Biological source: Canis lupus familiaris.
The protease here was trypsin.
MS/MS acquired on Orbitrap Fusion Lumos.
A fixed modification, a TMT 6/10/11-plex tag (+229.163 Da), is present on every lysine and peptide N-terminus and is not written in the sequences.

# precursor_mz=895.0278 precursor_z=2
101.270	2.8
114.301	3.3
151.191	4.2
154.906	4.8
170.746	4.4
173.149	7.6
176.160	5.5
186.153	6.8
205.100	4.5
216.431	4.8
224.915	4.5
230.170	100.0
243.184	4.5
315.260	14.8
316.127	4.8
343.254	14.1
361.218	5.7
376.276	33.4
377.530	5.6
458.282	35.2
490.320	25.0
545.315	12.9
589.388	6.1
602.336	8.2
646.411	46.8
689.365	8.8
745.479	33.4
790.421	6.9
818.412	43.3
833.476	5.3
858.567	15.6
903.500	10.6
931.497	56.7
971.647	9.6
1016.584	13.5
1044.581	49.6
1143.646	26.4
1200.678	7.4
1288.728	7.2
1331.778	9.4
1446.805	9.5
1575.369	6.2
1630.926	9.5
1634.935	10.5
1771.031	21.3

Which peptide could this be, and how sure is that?
IDSGSEIIVGVNK
Confidence in the match: 99%

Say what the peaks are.
230.170	intact tag
315.260	a1
343.254	b1
376.276	y1
458.282	b2
490.320	y2
545.315	b3
589.388	y3
602.336	b4
646.411	y4
689.365	b5
745.479	y5
790.421	a6
818.412	b6
858.567	y6
903.500	a7
931.497	b7
971.647	y7
1016.584	a8
1044.581	b8
1143.646	b9
1200.678	b10
1331.778	y11
1446.805	y12